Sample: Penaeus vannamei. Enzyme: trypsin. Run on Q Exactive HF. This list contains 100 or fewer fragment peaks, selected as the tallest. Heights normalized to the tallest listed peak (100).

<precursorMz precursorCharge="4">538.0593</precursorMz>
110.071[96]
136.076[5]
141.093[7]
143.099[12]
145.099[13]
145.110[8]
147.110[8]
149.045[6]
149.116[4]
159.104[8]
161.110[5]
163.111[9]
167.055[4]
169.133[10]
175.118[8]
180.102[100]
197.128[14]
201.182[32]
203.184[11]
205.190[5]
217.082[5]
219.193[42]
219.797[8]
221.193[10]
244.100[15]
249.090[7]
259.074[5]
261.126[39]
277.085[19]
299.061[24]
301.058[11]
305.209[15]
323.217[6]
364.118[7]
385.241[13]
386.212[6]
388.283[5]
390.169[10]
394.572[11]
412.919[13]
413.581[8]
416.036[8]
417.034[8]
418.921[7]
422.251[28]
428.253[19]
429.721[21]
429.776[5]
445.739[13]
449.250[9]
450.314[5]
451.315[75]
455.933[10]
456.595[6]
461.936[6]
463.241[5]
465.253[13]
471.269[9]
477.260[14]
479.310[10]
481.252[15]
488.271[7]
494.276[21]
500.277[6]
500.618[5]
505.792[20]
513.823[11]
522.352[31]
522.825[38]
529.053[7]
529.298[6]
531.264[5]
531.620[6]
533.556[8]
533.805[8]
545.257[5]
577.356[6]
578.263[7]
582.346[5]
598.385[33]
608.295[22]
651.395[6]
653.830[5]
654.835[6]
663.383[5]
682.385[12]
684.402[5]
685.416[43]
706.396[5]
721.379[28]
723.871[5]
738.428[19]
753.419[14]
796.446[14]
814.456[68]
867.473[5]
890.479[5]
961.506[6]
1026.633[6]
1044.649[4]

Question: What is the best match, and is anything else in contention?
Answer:
* [iTRAQ8plex]-RNLIGVSHTESEAK[iTRAQ8plex] [0.99]

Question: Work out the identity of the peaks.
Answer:
110.071  imm(H)
451.315  y1
522.825  b7(2+)
522.352  y2
428.253  b9(3+)
738.428  y4
305.209  whole tag
394.572  b8(3+)
513.823  b7-H2O(2+)
479.310  b6(2+)
471.269  b10(3+)
533.556  precursor-H2O(4+)
533.805  precursor-NH3(4+)
651.395  y3
1026.633  b7-H2O
500.277  b11(3+)
867.473  y5
706.396  b10(2+)
582.346  b8-H2O(2+)
429.776  b5(2+)
1044.649  b7

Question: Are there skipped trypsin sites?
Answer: 1 left uncut: after R1.